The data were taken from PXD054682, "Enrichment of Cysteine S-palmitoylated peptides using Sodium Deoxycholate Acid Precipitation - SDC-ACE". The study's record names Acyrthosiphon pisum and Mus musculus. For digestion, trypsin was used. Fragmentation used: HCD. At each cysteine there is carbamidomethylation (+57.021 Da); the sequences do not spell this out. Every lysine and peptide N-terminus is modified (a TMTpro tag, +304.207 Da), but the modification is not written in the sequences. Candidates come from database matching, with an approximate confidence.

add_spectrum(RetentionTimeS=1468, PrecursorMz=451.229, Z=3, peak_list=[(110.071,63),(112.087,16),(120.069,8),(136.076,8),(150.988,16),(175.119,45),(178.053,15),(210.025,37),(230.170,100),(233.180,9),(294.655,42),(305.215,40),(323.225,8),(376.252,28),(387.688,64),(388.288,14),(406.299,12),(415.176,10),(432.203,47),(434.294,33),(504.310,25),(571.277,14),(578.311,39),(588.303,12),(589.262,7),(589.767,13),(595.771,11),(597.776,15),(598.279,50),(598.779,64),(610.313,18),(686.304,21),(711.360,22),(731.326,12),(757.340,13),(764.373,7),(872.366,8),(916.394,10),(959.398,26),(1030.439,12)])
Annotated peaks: 175.119 y1 | 432.203 y3 | 588.303 y4 | 294.655 y4(2+) | 387.688 y6(2+) | 376.252 b1 | 578.311 b3 | 764.373 b5 | 415.176 y3-17 | 571.277 y4-17 | 686.304 y5-17 | 757.340 y6-17 | 872.366 y7-17 | 959.398 y8-17 | 112.087 imm(R-17) | 305.215 cleaved tag
Best hit: ASDADRPCR (confidence 99%)
Modified residues: only the fixed ones | Molecular formula: C47[13C]7H91N17[15N]2O19S | Intensity explained: 43% | Backbone bonds with an ion: 5 of 8